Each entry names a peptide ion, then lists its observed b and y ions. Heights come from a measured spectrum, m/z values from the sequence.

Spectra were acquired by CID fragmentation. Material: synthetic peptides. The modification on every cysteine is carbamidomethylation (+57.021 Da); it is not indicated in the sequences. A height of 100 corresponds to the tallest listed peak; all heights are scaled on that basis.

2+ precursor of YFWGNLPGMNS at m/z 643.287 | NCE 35
220.093 1 y2
311.139 2 b2
351.133 1 y3
408.155 1 y4
497.218 8 b3
505.208 100 y5
554.240 4 b4
618.292 24 y6
668.283 18 b5
732.334 2 y7
781.367 87 b6
789.356 10 y8
878.420 2 b7
935.441 1 b8
975.435 2 y9
1066.481 6 b9
1122.504 1 y10
1180.524 1 b10

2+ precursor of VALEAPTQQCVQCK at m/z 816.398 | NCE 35
284.197 2 b3
307.143 4 y2
413.239 6 b4
435.202 6 y3
475.713 1 y7++
484.277 16 b5
526.237 1 y8++
534.270 4 y4
574.763 15 y9++
581.329 1 b6
610.282 21 y10++
674.803 7 y11++
682.377 1 b7
694.301 10 y5
731.345 25 y12++
766.863 2 y13++
810.436 1 b8
822.360 4 y6
938.494 6 b9
950.418 4 y7
1051.466 3 y8
1098.525 3 b10
1148.519 100 y9
1197.593 10 b11
1219.556 34 y10
1325.652 7 b12
1348.598 4 y11
1461.682 1 y12
1485.682 3 b13
1532.720 1 y13

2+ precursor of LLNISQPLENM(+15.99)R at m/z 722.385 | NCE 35
227.175 1 b2
322.154 2 y2
341.218 12 b3
388.192 1 y6++
436.197 9 y3
452.221 1 y7++
454.302 8 b4
495.737 1 y8++
541.334 10 b5
552.279 3 y9++
565.240 11 y4
609.301 23 y10++
665.843 3 y11++
669.393 31 b6
678.324 4 y5
766.446 1 b7
775.377 100 y6
879.530 4 b8
903.435 29 y7
990.467 44 y8
1008.572 5 b9
1103.551 10 y9
1122.615 2 b10
1217.594 5 y10
1269.651 1 b11

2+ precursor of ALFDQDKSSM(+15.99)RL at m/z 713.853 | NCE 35
288.203 5 y2
332.197 6 b3
369.202 2 y6++
435.238 4 y3
447.224 12 b4
453.222 1 b8++
490.745 20 y8++
522.270 27 y4
548.259 24 y9++
575.282 12 b5
609.302 64 y5
621.793 100 y10++
648.306 21 b11++
678.335 35 y11++
690.309 49 b6
737.397 52 y6
818.404 9 b7
852.424 26 y7
905.436 12 b8
980.483 27 y8
992.468 2 b9
1095.510 13 y9
1139.504 3 b10
1242.578 6 y10

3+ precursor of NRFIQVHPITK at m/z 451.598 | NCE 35
136.079 1 b2++
147.113 15 y1
248.160 19 y2
266.156 1 b4++
271.151 3 b2
298.182 15 y5++
330.185 19 b5++
347.716 8 y6++
361.245 5 y3
379.719 6 b6++
411.745 3 y7++
418.220 12 b3
458.297 54 y4
468.287 1 y8++
531.304 25 b4
541.821 4 y9++
553.317 34 b9++
595.356 100 y5
603.841 84 b10++
659.362 25 b5
694.425 16 y6
758.431 53 b6
822.483 3 y7
895.490 10 b7

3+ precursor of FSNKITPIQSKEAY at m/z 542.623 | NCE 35
182.081 12 y1
235.108 5 b2
239.126 1 b4++
253.118 3 y2
299.148 1 y5++
346.192 5 b6++
349.151 1 b3
363.177 19 y6++
382.161 1 y3
394.719 36 b7++
419.719 1 y7++
468.245 65 y8++
477.246 5 b4
510.256 9 y4
515.290 40 b9++
518.769 11 y9++
558.806 3 b10++
575.311 1 y10++
590.330 7 b5
597.288 58 y5
639.359 10 y11++
687.375 14 b12++
691.377 54 b6
696.380 25 y12++
722.893 69 b13++
725.346 100 y6
739.896 21 y13++
788.430 3 b7
838.430 5 y7
901.514 18 b8
935.483 9 y8
1029.573 1 b9
1036.531 1 y9
1116.605 1 b10
1149.615 1 y10

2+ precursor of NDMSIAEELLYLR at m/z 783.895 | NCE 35
230.077 1 b2
288.203 14 y2
361.118 10 b3
448.150 7 b4
451.266 100 y3
468.263 1 y7++
560.324 1 y9++
561.234 7 b5
564.350 41 y4
632.271 10 b6
669.360 7 y11++
677.434 18 y5
761.313 13 b7
806.477 22 y6
890.356 9 b8
935.520 36 y7
1003.440 26 b9
1006.557 85 y8
1116.524 55 b10
1119.641 18 y9
1206.673 27 y10
1279.588 15 b11
1337.713 6 y11
1392.672 12 b12
1452.740 1 y12

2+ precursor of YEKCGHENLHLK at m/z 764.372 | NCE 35
260.197 6 y2
293.113 3 b2
397.256 19 y3
421.208 3 b3
445.746 7 y7++
510.340 6 y4
554.272 18 y9++
566.248 1 b9++
581.239 24 b4
618.319 100 y10++
624.383 25 y5
634.777 37 b10++
638.260 3 b5
682.841 30 y11++
691.320 98 b11++
753.425 23 y6
775.319 16 b6
890.484 22 y7
904.362 29 b7
947.506 56 y8
1018.405 13 b8
1107.536 59 y9
1131.489 25 b9
1235.631 12 y10
1268.548 30 b10
1364.674 1 y11
1381.632 6 b11

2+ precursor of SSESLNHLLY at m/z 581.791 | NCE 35
175.071 1 b2
182.081 26 y1
295.165 7 y2
304.114 1 b3
330.179 1 y5++
378.170 1 b7++
391.146 1 b4
408.249 1 y3
430.237 1 y7++
434.712 3 b8++
491.254 60 b9++
494.759 5 y8++
504.230 2 b5
538.275 1 y9++
545.308 3 y4
618.273 1 b6
659.351 7 y5
755.332 4 b7
772.435 3 y6
859.467 7 y7
868.416 18 b8
981.500 100 b9
988.510 3 y8

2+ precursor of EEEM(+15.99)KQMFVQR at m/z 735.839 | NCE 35
259.092 18 b2
303.178 6 y2
332.136 3 b5++
340.681 4 y5++
388.135 59 b3
396.166 3 b6++
402.246 7 y3
404.710 24 y6++
535.170 4 b4
535.220 4 b8++
542.276 16 y8++
549.314 16 y4
584.754 4 b9++
648.784 13 b10++
663.265 19 b5
671.318 100 y10++
680.355 25 y5
791.324 1 b6
808.413 8 y6
922.365 3 b7
936.508 6 y7
1069.433 1 b8
1083.544 6 y8
1168.501 4 b9
1212.586 3 y9
1296.560 8 b10
1341.629 1 y10

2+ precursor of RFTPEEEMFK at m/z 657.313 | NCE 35
294.181 23 y2
304.177 3 b2
316.164 1 b5++
342.157 1 y5++
380.685 1 b6++
405.224 13 b3
425.222 25 y3
445.206 4 b7++
455.205 1 y7++
502.277 1 b4
505.729 1 y8++
510.726 3 b8++
554.264 25 y4
579.263 1 y9++
584.261 4 b9++
631.320 28 b5
683.307 17 y5
760.362 41 b6
812.349 2 y6
889.405 85 b7
909.402 17 y7
1010.450 5 y8
1020.445 100 b8
1157.518 9 y9
1167.514 65 b9

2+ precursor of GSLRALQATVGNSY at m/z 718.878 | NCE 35
258.145 1 b3
269.113 8 y2
383.156 3 y3
399.235 1 b8++
414.246 4 b4
440.178 14 y4
449.759 1 b9++
485.283 4 b5
499.293 2 b10++
527.804 2 b11++
539.246 24 y5
584.825 10 b12++
590.309 1 y11++
598.367 23 b6
628.341 75 b13++
640.294 23 y6
646.852 2 y12++
711.331 10 y7
726.426 34 b7
797.463 35 b8
839.389 15 y8
898.510 41 b9
952.473 3 y9
997.579 100 b10
1023.511 2 y10
1054.600 11 b11
1168.643 10 b12
1179.612 1 y11
1255.675 1 b13
1292.696 1 y12

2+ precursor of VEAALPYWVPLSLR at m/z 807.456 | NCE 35
229.118 1 b2
288.203 1 y2
300.155 3 b3
371.193 3 b4
375.235 1 y3
484.277 17 b5
488.319 1 y4
517.295 1 y8++
565.821 5 y9++
581.329 1 b6
585.372 18 y5
622.364 4 y10++
684.440 6 y6
693.401 2 y12++
744.393 2 b7
757.922 1 y13++
870.520 4 y7
930.472 4 b8
1029.540 9 b9
1033.583 2 y8
1126.593 1 b10
1130.636 100 y9
1239.677 1 b11
1243.720 4 y10
1314.757 1 y11
1326.709 1 b12
1385.794 1 y12
1439.793 1 b13
1514.837 1 y13